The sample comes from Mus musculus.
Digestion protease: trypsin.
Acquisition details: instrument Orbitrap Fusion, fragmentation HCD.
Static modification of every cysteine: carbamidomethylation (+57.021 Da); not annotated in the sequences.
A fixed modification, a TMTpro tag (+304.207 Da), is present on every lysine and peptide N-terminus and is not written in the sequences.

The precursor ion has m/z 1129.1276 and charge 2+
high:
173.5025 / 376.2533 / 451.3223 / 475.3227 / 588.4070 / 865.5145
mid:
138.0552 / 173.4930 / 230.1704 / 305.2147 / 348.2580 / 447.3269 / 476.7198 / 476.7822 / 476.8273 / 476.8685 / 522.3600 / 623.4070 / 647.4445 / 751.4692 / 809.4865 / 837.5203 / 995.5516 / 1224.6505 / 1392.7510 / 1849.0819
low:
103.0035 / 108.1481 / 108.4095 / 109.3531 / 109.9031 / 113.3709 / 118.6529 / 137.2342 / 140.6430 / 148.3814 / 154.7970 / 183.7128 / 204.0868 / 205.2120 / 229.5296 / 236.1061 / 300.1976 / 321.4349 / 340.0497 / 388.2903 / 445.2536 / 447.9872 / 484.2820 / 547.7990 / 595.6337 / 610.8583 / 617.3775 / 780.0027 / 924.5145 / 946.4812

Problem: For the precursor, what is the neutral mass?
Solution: (m/z − 1.00728) × 2 = 2256.241 Da.

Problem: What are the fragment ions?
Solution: 305.2147 = tag ion, 348.2580 = a1, 376.2533 = b1, 447.3269 = a2, 451.3223 = y1, 475.3227 = b2, 522.3600 = y2, 588.4070 = b3, 623.4070 = y3, 751.4692 = b4, 809.4865 = y4, 837.5203 = a5, 865.5145 = b5, 924.5145 = y5, 995.5516 = y6, 1224.6505 = y8, 1392.7510 = y10

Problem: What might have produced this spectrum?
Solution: AVIYNPATQADWTAK (confidence 99%)

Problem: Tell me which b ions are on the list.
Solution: b1, b2, b3, b4 and b5.